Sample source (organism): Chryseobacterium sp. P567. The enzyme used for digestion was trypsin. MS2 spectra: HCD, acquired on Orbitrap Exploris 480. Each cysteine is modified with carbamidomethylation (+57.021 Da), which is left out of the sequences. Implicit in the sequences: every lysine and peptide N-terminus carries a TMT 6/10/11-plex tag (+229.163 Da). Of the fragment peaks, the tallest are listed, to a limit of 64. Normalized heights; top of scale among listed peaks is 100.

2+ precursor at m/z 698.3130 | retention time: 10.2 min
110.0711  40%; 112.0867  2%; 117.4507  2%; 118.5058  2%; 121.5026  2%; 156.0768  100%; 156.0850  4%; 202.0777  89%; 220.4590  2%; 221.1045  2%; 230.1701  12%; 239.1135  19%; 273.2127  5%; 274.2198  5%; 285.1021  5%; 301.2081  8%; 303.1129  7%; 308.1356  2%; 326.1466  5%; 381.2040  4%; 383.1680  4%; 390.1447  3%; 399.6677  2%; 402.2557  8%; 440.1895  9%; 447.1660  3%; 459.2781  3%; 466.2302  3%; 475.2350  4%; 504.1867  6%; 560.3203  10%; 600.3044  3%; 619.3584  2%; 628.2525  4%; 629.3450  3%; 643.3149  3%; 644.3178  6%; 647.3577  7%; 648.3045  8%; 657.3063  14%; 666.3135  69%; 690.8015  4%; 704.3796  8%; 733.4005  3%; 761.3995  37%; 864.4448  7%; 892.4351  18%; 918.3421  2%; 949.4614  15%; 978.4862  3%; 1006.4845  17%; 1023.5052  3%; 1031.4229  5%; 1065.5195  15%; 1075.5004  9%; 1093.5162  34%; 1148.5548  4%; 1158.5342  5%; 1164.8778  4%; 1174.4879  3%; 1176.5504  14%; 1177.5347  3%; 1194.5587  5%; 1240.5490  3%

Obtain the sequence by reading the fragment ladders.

The precursor has m/z 698.3130 and charge 2+, which gives a neutral mass of 1394.611 Da.

Starting from water plus a proton (19.018), the y series reads from the C-terminus:
y1 156.0768: +137.0590 = H
y2 303.1129: +147.0361 = M(+15.99)
y3 390.1447: +87.0318 = S
y4 447.1660: +57.0213 = G
y5 504.1867: +57.0207 = G
Delta mass, final y ion to intact peptide (MH+): 891.43 = a gap, left open

b series | from N-terminus | start H+ (1.007):
b1 301.2081: +300.2008 = A with the terminal +229.16
b2 402.2557: +101.0476 = T
b3 459.2781: +57.0224 = G
b4 560.3203: +101.0422 = T
b5 647.3577: +87.0374 = S
b6 704.3796: +57.0219 = G
b7 761.3995: +57.0199 = G
b8 892.4351: +131.0356 = M
b9 949.4614: +57.0263 = G
b10 1006.4845: +57.0231 = G
b11 1093.5162: +87.0317 = S
b12 1240.5490: +147.0328 = M(+15.99)
MH+ - H2O - last b ion: 137.06 = H

ATGTSGGMGGSM[Oxidation]H, calculated mass 1394.612 Da, is the peptide that was matched.

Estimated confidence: 0.99
Annotated peaks: immonium H at 110.0711, y1 at 156.0768, cleaved tag at 230.1701, y2-CH4SO at 239.1135, a1 at 273.2127, y2-H2O at 285.1021, b1 at 301.2081, y2 at 303.1129, y3-CH4SO at 326.1466, y4-CH4SO at 383.1680, y3 at 390.1447, b2 at 402.2557, y5-CH4SO at 440.1895, y4 at 447.1660, b3 at 459.2781, y5 at 504.1867, b4 at 560.3203, a5 at 619.3584, y7-CH4SO at 628.2525, b5-H2O at 629.3450, b5 at 647.3577, p-CH4SO²⁺ at 666.3135, b6 at 704.3796, a7 at 733.4005, b7 at 761.3995, a8 at 864.4448, b8 at 892.4351, b9 at 949.4614, a10 at 978.4862, b10 at 1006.4845, y12-CH4SO at 1031.4229, a11 at 1065.5195, b11-H2O at 1075.5004, b11 at 1093.5162, b12-CH4SO at 1176.5504, b12 at 1240.5490